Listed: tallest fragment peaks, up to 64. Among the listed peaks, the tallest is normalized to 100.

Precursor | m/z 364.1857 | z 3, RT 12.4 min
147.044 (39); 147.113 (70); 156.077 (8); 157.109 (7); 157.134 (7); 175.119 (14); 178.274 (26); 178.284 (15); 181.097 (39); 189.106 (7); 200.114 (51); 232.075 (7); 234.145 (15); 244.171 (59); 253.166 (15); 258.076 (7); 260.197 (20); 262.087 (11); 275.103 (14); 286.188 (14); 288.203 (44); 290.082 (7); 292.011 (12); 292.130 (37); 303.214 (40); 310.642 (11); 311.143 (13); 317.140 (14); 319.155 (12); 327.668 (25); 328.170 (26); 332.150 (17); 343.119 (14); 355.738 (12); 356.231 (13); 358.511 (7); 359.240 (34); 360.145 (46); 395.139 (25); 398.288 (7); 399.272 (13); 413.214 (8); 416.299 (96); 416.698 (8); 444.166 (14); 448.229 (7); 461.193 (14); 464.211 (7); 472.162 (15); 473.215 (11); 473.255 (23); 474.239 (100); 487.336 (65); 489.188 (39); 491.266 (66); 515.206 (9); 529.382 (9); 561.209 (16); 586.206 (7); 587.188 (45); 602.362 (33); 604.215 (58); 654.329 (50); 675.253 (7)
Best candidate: [Carbamyl]-RC[Carbamidomethyl]EDALRK, 90%
Modified residues: carbamylation on the N-terminus and carbamidomethylation on C2; Molecular formula: C42H75N17O15S; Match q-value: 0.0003; Neutral mass: 1089.535 Da; Order taken from the database: none
Annotated peaks:
* 416.299 = y3
* 147.113 = y1
* 487.336 = y4
* 244.171 = y4²⁺
* 604.215 = b4
* 200.114 = b1
* 360.145 = b2
* 587.188 = b4-NH3
* 303.214 = y2
* 489.188 = b3
* 602.362 = y5
* 332.150 = a2
* 472.162 = b3-NH3
* 286.188 = y2-NH3
* 461.193 = a3
* 343.119 = b2-NH3
* 399.272 = y3-NH3
* 262.087 = int C[Carbamidomethyl]E-CO
* 358.511 = precursor-NH3³⁺
* 675.253 = b5
* 290.082 = int C[Carbamidomethyl]E
* 464.211 = b7-NH3²⁺
* 586.206 = b4-H2O
* 398.288 = y3-H2O

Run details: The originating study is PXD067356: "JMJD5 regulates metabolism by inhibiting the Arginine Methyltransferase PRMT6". Species in the dataset: Homo sapiens and Mus musculus. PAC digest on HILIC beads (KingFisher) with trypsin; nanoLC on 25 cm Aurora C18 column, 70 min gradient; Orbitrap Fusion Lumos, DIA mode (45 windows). Sample conditions: genotype: JMJD5 wild type. Digestion was done with trypsin. Run on Orbitrap Fusion Lumos, fragmented with HCD.